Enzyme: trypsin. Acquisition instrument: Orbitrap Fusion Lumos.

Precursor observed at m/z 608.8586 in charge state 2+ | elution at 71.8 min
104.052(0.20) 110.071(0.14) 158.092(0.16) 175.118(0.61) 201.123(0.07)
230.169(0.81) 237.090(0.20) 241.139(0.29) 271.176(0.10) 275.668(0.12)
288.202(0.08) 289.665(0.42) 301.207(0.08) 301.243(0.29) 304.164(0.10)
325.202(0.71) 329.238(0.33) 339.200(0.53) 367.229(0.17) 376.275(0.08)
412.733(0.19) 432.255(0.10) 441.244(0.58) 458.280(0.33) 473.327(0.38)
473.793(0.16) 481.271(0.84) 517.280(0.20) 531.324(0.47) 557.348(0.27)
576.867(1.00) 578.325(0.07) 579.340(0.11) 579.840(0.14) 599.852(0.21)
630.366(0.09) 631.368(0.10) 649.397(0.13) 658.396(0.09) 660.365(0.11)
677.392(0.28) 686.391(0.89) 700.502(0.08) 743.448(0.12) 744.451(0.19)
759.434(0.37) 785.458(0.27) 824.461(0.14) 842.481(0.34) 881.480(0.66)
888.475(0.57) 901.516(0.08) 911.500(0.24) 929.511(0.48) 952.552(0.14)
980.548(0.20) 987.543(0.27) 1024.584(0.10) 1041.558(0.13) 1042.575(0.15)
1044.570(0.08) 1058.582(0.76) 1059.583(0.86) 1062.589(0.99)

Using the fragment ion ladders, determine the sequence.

The neutral mass of the precursor (m/z 608.8586, 2+) is 1215.703 Da.

Stepping through the y ions from the C-terminus, beginning from water plus a proton (19.018):
y1 175.118: +156.100 = R
y2 288.202: +113.084 = L/I
y4 432.255: +144.053 = maybe G + S; order not shown
y5 531.324: +99.069 = V
y6 660.365: +129.041 = E
y7 759.434: +99.069 = V
y8 888.475: +129.041 = E
Whole peptide (MH+) minus the last y ion: 328.23 = V with the terminal +229.16

With a proton (1.007) as the starting point, the b ladder from the N-terminus reads:
b1 329.238: +328.231 = V with the terminal +229.16
b2 458.280: +129.042 = E
b3 557.348: +99.068 = V
b4 686.391: +129.043 = E
b5 785.458: +99.067 = V
b6 842.481: +57.023 = G
b7 929.511: +87.030 = S
From the final b ion to the whole peptide (MH+ minus water): 269.19 = maybe L/I + R; order not shown

(tmt)-VEVEVGSLR, calculated mass 1215.703 Da, is the peptide that was matched. Telling L from I takes more than these masses.

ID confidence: confident
Peak assignments: y1-NH3 = 158.092, y1 = 175.118, intact tag = 230.169, y2-NH3 = 271.176, y2 = 288.202, a1 = 301.243, b1 = 329.238, y4 = 432.255, b2 = 458.280, y5 = 531.324, b3 = 557.348, p-H2O++ = 599.852, a4 = 658.396, y6 = 660.365, b4 = 686.391, y7 = 759.434, b5 = 785.458, b6-H2O = 824.461, b6 = 842.481, y8 = 888.475, a7 = 901.516, b7-H2O = 911.500, b7 = 929.511, b8-H2O = 1024.584
Probably co-isolated: (tmt)-HNPVFGVMS (2+, m/z 608.82): y2 = 237.090, b2 = 481.271, b3 = 578.325, b4 = 677.392, b6 = 881.480, b7 = 980.548